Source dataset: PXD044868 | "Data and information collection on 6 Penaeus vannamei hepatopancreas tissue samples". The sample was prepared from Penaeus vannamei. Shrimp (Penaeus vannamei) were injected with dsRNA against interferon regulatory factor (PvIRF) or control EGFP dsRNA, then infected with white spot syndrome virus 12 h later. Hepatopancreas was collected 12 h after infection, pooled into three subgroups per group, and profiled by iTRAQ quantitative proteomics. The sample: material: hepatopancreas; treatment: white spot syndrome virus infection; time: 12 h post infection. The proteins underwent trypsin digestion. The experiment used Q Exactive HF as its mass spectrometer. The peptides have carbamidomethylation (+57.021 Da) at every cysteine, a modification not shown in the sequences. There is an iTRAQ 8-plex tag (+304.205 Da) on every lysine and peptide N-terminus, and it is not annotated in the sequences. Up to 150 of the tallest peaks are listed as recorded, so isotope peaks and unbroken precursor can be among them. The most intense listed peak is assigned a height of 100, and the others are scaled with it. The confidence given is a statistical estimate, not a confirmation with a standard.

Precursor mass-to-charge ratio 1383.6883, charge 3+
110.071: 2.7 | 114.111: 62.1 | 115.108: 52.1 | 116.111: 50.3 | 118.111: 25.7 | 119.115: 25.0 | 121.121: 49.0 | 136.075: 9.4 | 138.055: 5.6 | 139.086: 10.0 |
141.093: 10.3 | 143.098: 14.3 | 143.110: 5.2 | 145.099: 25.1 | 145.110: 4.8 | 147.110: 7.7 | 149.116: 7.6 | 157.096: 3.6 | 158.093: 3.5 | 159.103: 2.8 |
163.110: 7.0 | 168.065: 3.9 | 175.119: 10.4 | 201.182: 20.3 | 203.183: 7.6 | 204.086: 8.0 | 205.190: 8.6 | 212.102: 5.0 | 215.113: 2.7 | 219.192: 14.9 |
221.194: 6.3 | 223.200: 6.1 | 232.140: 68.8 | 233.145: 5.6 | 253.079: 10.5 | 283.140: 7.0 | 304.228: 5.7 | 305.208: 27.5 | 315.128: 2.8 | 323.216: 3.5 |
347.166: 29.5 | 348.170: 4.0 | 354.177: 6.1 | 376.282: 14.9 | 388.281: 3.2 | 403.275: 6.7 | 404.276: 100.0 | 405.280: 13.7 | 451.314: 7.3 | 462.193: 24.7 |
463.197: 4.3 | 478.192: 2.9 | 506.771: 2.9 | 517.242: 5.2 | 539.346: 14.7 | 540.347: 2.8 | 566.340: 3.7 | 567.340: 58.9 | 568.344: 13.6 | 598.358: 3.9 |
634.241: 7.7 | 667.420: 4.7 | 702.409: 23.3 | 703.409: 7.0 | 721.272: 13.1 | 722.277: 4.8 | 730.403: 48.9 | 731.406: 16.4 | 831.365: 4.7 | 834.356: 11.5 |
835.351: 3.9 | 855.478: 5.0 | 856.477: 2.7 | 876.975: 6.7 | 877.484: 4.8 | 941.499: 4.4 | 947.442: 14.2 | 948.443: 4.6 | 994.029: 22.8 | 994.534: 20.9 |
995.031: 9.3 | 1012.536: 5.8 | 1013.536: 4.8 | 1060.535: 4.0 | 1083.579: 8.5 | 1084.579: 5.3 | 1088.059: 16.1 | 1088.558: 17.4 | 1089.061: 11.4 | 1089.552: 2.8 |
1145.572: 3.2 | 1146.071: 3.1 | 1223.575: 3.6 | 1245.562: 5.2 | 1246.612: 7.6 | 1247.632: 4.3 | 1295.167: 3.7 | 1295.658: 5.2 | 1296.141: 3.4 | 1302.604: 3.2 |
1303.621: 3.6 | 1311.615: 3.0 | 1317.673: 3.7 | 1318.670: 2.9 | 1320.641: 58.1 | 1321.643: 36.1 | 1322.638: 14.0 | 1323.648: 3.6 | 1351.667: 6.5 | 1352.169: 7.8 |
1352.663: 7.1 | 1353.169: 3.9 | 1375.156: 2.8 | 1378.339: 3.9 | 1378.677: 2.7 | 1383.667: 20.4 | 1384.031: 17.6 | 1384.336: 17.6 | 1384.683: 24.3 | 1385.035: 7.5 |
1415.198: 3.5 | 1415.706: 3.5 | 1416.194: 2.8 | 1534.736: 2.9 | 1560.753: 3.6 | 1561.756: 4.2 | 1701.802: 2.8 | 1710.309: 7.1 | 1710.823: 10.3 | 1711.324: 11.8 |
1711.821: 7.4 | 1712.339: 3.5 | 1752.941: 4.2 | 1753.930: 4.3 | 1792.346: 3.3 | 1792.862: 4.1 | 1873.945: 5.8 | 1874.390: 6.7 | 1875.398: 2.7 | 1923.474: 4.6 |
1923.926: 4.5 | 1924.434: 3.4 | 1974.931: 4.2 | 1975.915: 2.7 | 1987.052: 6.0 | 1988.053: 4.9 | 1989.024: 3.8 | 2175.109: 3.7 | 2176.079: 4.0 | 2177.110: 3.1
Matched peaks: 110.071 = Imm-H; 114.111 = reporter; 115.108 = reporter; 116.111 = reporter; 118.111 = reporter; 119.115 = reporter; 121.121 = reporter; 136.075 = Imm-Y; 158.093 = y1-NH3; 175.119 = y1; 212.102 = PN internal; 215.113 = y2-NH3; 232.140 = y2; 233.145 = y2 isotope; 283.140 = PNA internal; 315.128 = AQD internal; 347.166 = y3; 348.170 = y3 isotope; 354.177 = PNAA internal; 376.282 = a1; 404.276 = b1; 405.280 = b1 isotope; 462.193 = y4; 463.197 = y4 isotope; 478.192 = YAQD internal; 517.242 = PNAAY internal; 539.346 = a2; 540.347 = a2 isotope; 567.340 = b2; 568.344 = b2 isotope; 634.241 = y6; 667.420 = PHK internal; 702.409 = a3; 703.409 = a3 isotope; 721.272 = y7; 722.277 = y7 isotope; 730.403 = b3; 731.406 = b3 isotope; 834.356 = y8; 876.975 = y13++; 877.484 = y13++ isotope; 941.499 = b5; 947.442 = y9; 948.443 = y9 isotope; 994.029 = y15++; 994.534 = y15++ isotope; 995.031 = y15++ 2nd isotope; 1012.536 = b6; 1013.536 = b6 isotope; 1060.535 = y10; 1083.579 = b7; 1084.579 = b7 isotope; 1088.059 = y17++; 1088.558 = y17++ isotope; 1089.061 = y17++ 2nd isotope; 1145.572 = y18++; 1146.071 = y18++ isotope; 1223.575 = y11; 1303.621 = y12-NH3; 1317.673 = b9; 1318.670 = b9 isotope; 1320.641 = y12; 1321.643 = y12 isotope; 1322.638 = y12 2nd isotope; 1323.648 = y12 3rd isotope; 1415.198 = b20++; 1415.706 = b20++ isotope; 1560.753 = b11; 1561.756 = b11 isotope; 1701.802 = y29-NH3++; 1710.309 = y29++; 1710.823 = y29++ isotope; 1711.324 = y29++ 2nd isotope; 1711.821 = y29++ 3rd isotope; 1752.941 = y13; 1753.930 = y13 isotope; 1974.931 = b15; 1987.052 = y15; 1988.053 = y15 isotope; 2175.109 = y17
Sequences that fit:
1. VYYPNAAYAQDVAEDGMPHKPYILLSGDDDGR: firm
Modified residues: only the fixed ones
Theoretical neutral mass: 4148.0411 Da
Mass error: +0.5 ppm
Matched intensity: 71%
Cleavages seen: 23 of 31
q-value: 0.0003
Observed mass: 4148.043 Da